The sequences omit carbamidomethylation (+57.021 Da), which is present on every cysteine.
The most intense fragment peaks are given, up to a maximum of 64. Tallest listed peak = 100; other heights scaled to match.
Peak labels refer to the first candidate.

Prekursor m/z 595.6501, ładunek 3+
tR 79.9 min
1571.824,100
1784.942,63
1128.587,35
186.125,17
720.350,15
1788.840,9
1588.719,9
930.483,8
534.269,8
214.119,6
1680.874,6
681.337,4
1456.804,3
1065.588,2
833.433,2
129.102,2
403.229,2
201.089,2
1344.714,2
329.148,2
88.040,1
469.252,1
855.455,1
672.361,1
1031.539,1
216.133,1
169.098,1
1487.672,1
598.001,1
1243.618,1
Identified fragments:
ion	m/z
y3 +VER	403.229
y4 +M	534.269
y5 +W	720.350
y6 +L	833.433
y7 +P	930.483
y8 +T	1031.539
y9 +P	1128.587
y11(2+) +SK	672.361
y12 +L	1456.804
y13 +D	1571.824
b2 +NV	214.119
b3 +D	329.148
b8	855.455
b10 +PL	1065.588
a2	186.125
precursor	1784.942
int SK	216.133
imm D	88.040
Peptide: NVDLSKPTPLWMVER
ID confidence: confident
Chemical formula: C80H129N21O23S
Calculated monoisotopic mass: 1783.9291 Da
Error: -0.3 ppm
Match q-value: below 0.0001
Precursor neutral mass: 1783.928 Da
Residues whose order the peaks leave open: N1-V2, S5-K6, V13-R15

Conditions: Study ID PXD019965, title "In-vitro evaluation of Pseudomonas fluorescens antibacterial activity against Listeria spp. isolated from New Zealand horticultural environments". Sample origin: Pseudomonas fluorescens. Sample conditions: material: cells; medium: BHI broth; time: 24 h growth; extract: whole-cell lysate, tryptic digest. Proteins were proteolysed with trypsin. Data were collected on TripleTOF 6600.